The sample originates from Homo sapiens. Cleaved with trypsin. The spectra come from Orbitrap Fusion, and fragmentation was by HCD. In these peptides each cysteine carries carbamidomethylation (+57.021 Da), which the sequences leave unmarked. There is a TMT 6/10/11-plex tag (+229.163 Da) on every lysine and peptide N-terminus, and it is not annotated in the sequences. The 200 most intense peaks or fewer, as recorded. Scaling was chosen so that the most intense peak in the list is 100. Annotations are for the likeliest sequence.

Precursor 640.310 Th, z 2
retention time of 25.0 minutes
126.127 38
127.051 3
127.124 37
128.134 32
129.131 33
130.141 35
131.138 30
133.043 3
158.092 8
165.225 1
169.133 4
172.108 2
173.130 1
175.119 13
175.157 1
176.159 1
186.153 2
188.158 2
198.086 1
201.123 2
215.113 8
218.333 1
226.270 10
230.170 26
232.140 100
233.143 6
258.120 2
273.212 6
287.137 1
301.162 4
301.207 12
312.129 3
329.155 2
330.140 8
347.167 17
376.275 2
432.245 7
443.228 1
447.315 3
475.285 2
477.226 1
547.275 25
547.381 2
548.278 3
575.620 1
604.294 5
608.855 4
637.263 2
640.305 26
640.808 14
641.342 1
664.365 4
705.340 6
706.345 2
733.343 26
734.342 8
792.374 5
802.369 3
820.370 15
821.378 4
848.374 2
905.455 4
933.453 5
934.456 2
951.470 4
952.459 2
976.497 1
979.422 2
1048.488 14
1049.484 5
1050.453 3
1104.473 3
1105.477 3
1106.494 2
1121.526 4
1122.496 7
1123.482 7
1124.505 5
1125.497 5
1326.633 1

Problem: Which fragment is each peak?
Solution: reporter ion = 126.127, reporter ion = 127.124, reporter ion = 128.134, reporter ion = 129.131, reporter ion = 130.141, reporter ion = 131.138, y(1)-17 = 158.092, internal SL-28 = 173.130, y(1) = 175.119, internal SL = 201.123, y(2)-17 = 215.113, cleaved tag = 230.170, y(2) = 232.140, y(2) iso1 = 233.143, a(1) = 273.212, b(1) = 301.207, y(3)-18 = 329.155, y(3)-17 = 330.140, y(3) = 347.167, b(2) = 432.245, y(4)-17 = 443.228, b(3) = 547.275, b(3) iso1 = 548.278, b(4) = 604.294, a(5) = 705.340, a(5) iso1 = 706.345, b(5) = 733.343, b(5) iso1 = 734.342, a(6) = 792.374, b(6) = 820.370, b(6) iso1 = 821.378, y(8) = 848.374, a(7) = 905.455, b(7) = 933.453, b(7) iso1 = 934.456, y(9) = 979.422, b(8) = 1048.488, b(8) iso1 = 1049.484

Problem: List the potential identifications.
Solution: AMN[Deamidated]GESLDGR
Confidence in the match: 98%

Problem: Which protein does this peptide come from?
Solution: RNA-binding protein 3 (RBM3, P98179), residues 66 to 75.